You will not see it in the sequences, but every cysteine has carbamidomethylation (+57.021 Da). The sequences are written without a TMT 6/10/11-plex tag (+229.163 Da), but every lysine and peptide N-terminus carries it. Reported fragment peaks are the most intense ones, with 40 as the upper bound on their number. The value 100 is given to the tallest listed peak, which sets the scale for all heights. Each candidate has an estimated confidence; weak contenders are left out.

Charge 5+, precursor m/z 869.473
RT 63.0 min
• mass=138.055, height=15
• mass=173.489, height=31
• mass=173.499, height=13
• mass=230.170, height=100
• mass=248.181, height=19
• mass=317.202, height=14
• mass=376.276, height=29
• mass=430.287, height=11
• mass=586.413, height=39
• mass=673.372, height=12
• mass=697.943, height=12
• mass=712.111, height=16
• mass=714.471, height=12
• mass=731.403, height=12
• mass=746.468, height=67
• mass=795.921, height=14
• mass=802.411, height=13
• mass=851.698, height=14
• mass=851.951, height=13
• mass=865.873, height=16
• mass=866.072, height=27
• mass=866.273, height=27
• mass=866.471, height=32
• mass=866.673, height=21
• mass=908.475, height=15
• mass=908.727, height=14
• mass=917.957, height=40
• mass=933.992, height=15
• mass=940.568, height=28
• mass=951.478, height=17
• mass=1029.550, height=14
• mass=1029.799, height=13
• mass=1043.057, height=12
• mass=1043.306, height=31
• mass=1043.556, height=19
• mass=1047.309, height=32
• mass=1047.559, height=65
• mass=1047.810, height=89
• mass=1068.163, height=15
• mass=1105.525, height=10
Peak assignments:
- tag ion, 230.170
- y(9)++, 746.468
- b(12)++, 917.957
- y(3)+, 586.413
- precursor-NH3^5 13C2, 866.471
- y(1)+, 376.276
- y(6)+, 940.568
- precursor-NH3^5 13C, 866.273
- precursor-NH3^5, 866.072
- precursor-NH3^5 13C3, 866.673
- b(19)+++, 951.478
- precursor-H2O^5, 865.873
- y(13)+++, 712.111
- b(1)+, 317.202
- b(10)++, 795.921
- b(5)+, 802.411
- y(8)++, 697.943
- b(9)++, 731.403
- b(4)+, 673.372
- y(4)+, 714.471
- b(2)+, 430.287
- b(15)++, 1105.525
Possible identities:
- SLENETSNKEEDCQSPTSKPPKPEQPLK (99%)
Formula: C173[13C]20H317N42[15N]5O62S; Share of listed intensity explained: 56%; Bond coverage: 14 of 27; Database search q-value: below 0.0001; Residues the ladder does not order: E3-N4, T6-K9, E11-D12, C13-S15, P16-K19, P21-K22, P23-E24, P26-L27

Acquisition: Origin (species): Sus scrofa domesticus. The protease used was trypsin. Note that the data were acquired on Orbitrap Fusion with HCD fragmentation.